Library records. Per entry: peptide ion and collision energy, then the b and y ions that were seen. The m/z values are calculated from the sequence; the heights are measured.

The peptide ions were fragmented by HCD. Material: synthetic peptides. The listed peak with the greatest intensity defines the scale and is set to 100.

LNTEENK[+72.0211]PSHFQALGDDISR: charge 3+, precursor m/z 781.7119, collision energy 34
> 175.119, 61 (y1)
> 228.134, 8 (b2)
> 329.182, 9 (b3)
> 375.235, 16 (y3)
> 662.310, 100 (y6)
> 775.394, 93 (y7)
> 846.432, 40 (y8)
> 974.490, 12 (y9)
> 1121.559, 10 (y10)
> 1222.570, 5 (b10)

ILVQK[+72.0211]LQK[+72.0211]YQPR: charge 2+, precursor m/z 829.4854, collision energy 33
> 175.119, 59 (y1)
> 227.175, 86 (b2)
> 272.172, 93 (y2)
> 400.230, 29 (y3)
> 563.294, 41 (y4)
> 654.419, 16 (b5)
> 763.410, 54 (y5)
> 891.468, 91 (y6)
> 1004.552, 100 (y7)
> 1204.668, 96 (y8)
> 1332.727, 54 (y9)
> 1431.795, 40 (y10)

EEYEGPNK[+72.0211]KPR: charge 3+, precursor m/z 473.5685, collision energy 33
> 136.589, 1 (y2²⁺)
> 175.119, 15 (y1)
> 200.637, 1 (y3²⁺)
> 259.092, 7 (b2)
> 272.172, 45 (y2)
> 300.695, 3 (y4²⁺)
> 357.716, 5 (y5²⁺)
> 400.267, 24 (y3)
> 406.243, 36 (y6²⁺)
> 422.156, 1 (b3)
> 434.754, 100 (y7²⁺)
> 499.275, 21 (y8²⁺)
> 580.807, 12 (y9²⁺)
> 600.383, 21 (y4)
> 645.328, 1 (y10²⁺)
> 714.426, 23 (y5)
> 811.478, 10 (y6)
> 868.500, 25 (y7)
> 997.543, 5 (y8)

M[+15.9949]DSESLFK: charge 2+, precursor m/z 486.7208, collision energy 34
> 147.113, 95 (y1)
> 263.070, 26 (b2)
> 294.181, 100 (y2)
> 312.174, 4 (y5²⁺)
> 350.102, 6 (b3)
> 407.265, 17 (y3)
> 494.297, 45 (y4)
> 710.372, 45 (y6)
> 825.399, 32 (y7)

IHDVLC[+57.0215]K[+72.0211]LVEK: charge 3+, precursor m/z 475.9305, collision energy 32
> 147.113, 82 (y1)
> 244.658, 2 (y4²⁺)
> 251.150, 5 (b2)
> 276.155, 11 (y2)
> 344.716, 1 (y5²⁺)
> 366.177, 15 (b3)
> 375.224, 100 (y3)
> 465.246, 29 (b4)
> 469.742, 1 (b7²⁺)
> 481.273, 1 (y7²⁺)
> 488.308, 20 (y4)
> 578.330, 11 (b5)
> 688.424, 8 (y5)
> 848.455, 1 (y6)

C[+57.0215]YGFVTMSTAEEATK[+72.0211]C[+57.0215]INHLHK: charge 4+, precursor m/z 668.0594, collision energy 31
> 147.113, 100 (y1)
> 324.682, 4 (y5²⁺)
> 381.123, 68 (b3)
> 381.224, 2 (y6²⁺)
> 397.256, 41 (y3)
> 534.315, 15 (y4)
> 575.286, 28 (y14³⁺)
> 648.358, 57 (y5)
> 728.307, 26 (b6)
> 761.442, 33 (y6)
> 862.425, 10 (y14²⁺)
> 874.879, 1 (b15²⁺)
> 971.461, 10 (y16²⁺)
> 1021.985, 5 (y17²⁺)
> 1121.588, 5 (y8)
> 1145.054, 2 (y19²⁺)
> 1222.636, 15 (y9)